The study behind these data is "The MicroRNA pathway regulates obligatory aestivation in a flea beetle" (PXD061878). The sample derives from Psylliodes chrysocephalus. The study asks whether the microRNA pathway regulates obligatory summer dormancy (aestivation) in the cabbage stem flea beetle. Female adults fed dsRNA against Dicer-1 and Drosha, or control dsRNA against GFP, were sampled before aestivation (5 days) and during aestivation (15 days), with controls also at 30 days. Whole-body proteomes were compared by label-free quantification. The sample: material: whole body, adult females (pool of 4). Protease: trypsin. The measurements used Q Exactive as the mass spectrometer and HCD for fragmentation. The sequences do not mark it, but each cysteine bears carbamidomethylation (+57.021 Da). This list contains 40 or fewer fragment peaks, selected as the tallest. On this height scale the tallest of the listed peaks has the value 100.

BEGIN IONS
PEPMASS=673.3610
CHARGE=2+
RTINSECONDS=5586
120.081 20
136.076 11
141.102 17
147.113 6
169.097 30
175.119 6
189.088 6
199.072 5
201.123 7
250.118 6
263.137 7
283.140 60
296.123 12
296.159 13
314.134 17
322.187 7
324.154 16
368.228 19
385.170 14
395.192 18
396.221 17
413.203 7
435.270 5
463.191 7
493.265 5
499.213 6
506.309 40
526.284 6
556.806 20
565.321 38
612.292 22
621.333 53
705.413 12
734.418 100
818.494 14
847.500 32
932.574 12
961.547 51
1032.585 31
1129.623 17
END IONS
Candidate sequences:
  [Formyl]-STPANIIDALFR [likely]
  S[Formyl]TPANIIDALFR [long shot]
Protein's organism: Psylliodes chrysocephalus
Ion assignments under the best match: 175.12 = y1, 322.19 = y2, 435.27 = y3, 506.31 = y4, 621.33 = y5, 734.42 = y6, 847.50 = y7, 961.55 = y8, 1032.59 = y9, 1129.62 = y10, 565.32 = y10^2+, 314.13 = b3, 385.17 = b4, 499.21 = b5, 612.29 = b6, 556.81 = y10-NH3^2+, 199.07 = b2-H2O, 296.12 = b3-H2O, 189.09 = a2, 141.10 = internal PA-CO, 169.10 = internal PA, 283.14 = internal PAN, 396.22 = internal PANI, 120.08 = imm F